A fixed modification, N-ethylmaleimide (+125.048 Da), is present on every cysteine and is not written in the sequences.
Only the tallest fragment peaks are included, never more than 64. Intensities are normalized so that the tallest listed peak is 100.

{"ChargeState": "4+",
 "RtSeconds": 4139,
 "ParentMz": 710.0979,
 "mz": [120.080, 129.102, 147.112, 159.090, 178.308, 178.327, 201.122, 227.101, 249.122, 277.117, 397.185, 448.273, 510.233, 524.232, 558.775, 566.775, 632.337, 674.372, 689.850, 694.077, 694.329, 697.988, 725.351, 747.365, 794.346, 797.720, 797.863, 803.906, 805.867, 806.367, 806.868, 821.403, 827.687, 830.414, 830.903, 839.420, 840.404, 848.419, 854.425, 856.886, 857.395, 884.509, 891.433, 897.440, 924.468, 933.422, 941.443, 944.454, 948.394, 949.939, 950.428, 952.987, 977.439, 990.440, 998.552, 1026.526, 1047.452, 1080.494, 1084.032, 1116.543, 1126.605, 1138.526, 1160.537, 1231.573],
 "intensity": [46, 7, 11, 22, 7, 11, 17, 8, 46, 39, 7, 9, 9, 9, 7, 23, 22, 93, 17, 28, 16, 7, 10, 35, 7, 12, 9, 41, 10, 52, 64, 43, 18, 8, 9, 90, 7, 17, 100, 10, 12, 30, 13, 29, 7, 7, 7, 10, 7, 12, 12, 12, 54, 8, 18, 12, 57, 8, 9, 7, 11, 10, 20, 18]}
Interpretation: FEVASHDFGGIAIDN(deam)HQNPLPESTLK
Match confidence: very strong, 98%
Mods: deamidation on N15; Elemental formula: C126H189N33O42; Calculated monoisotopic mass: 2836.3668 Da; Bonds covered: 20 of 25; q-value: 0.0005; Neutral mass: 2836.362 Da; Order not shown by the fragments: S5-H6, P19-L20, P21-E22, S23-L25
Annotation: 120.080 [Imm-F]; 129.102 [y_1-H2O]; 147.112 [y_1]; 227.101 [int(PE)]; 249.122 [a_2]; 277.117 [b_2]; 448.273 [y_4]; 524.232 [b_10++]; 632.337 [y_11++]; 674.372 [y_6]; 689.850 [y_12++]; 747.365 [y_13++]; 797.720 [y_22+++]; 803.906 [y_14++]; 821.403 [y_23+++]; 830.414 [y_15-H2O++]; 830.903 [y_15-NH3++]; 839.420 [y_15++]; 854.425 [y_24+++]; 884.509 [y_8]; 897.440 [y_25+++]; 924.468 [y_17++]; 952.987 [y_18++]; 977.439 [b_18++]; 990.440 [b_9]; 998.552 [y_9]; 1026.526 [y_19++]; 1047.452 [b_10]; 1084.032 [y_20++]; 1126.605 [y_10]; 1160.537 [b_11]; 1231.573 [b_12]

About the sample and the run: The study's record names Yarrowia lipolytica and Rhodotorula toruloides. Recorded for this sample: strain: IFO0880; material: cells; method: label-free data-dependent acquisition, Orbitrap Fusion Lumos. Enzyme: trypsin. Fragment ions were generated by HCD.